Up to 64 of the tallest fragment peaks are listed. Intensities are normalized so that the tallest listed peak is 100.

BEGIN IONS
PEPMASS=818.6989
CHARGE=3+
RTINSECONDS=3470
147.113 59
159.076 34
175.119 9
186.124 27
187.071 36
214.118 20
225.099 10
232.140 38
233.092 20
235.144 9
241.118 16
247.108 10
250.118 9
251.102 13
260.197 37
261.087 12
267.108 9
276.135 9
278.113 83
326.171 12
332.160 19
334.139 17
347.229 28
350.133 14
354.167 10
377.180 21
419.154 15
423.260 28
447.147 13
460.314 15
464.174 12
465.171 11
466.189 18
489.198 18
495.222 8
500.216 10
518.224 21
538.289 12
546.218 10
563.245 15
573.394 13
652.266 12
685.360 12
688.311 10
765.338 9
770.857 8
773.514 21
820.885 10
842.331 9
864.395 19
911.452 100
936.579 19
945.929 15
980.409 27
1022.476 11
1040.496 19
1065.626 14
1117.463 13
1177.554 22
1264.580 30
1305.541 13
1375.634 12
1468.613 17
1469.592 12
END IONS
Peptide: GEYNVYSTFQSHEPEFDYLK as its M+1 isotope
Certainty: 0.75
Close rivals: GEYDVYSTFQSHEPEFDYLK 0.15
More than one sequence is compatible with the scan.
Identified fragments for the leading candidate:
147.113,y1
260.197,y2
423.260,y3
538.289,y4
685.360,y5
911.452,y7
1040.496,y8
1177.554,y9
1264.580,y10
820.885,y13^2
864.395,y14^2
945.929,y15^2
187.071,b2
350.133,b3
464.174,b4
563.245,b5
1022.476,y8-H2O
1375.634,y11-NH3
688.311,y11-NH3^2
447.147,b4-NH3
546.218,b5-NH3
159.076,a2
186.124,internal NV-CO
214.118,internal NV
225.099,internal SH
233.092,internal YS-H2O
250.118,internal YN-CO
251.102,internal YS
267.108,internal HE
276.135,internal FQ
278.113,internal YN
377.180,internal YNV
489.198,internal PEFD
652.266,internal PEFDY

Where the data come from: organism=Homo sapiens. Recorded for this sample: strain: A549; material: cells; extract: streptavidin pull-down of biotinylated proteins. Protease used: trypsin. The spectra come from Q Exactive HF, and fragmentation was by HCD.